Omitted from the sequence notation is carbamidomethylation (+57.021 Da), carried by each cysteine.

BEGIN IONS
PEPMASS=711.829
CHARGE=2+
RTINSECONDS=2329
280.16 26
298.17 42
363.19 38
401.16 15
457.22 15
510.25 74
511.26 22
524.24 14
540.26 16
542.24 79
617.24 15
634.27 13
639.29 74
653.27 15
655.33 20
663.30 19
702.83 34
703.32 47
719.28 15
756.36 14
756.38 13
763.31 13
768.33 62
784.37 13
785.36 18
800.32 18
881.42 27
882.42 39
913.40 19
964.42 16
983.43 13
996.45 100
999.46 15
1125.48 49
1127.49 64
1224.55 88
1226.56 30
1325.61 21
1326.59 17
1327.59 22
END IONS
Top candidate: PTVEDLEEFSEK
How sure: 0.99
Could also be: none in contention
Mods: none | Calculated mass: 1421.6562 Da | Cleavages seen: 9 of 11 | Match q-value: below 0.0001 | Order not fixed by the main ion series: S10-K12
Peak identities: 280.16: b3-H2O | 298.17: b3 | 363.19: y3 | 457.22: internal VEDL | 510.25: y4 | 524.24: b5-H2O | 542.24: b5 | 639.29: y5 | 655.33: b6 | 663.30: y11 2+ | 702.83: p-H2O 2+ | 703.32: p-NH3 2+ | 768.33: y6 | 784.37: b7 | 881.42: y7 | 913.40: b8 | 996.45: y8 | 1125.48: y9 | 1224.55: y10 | 1325.61: y11

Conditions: Protein cleavage by trypsin. Instrument | timsTOF Pro.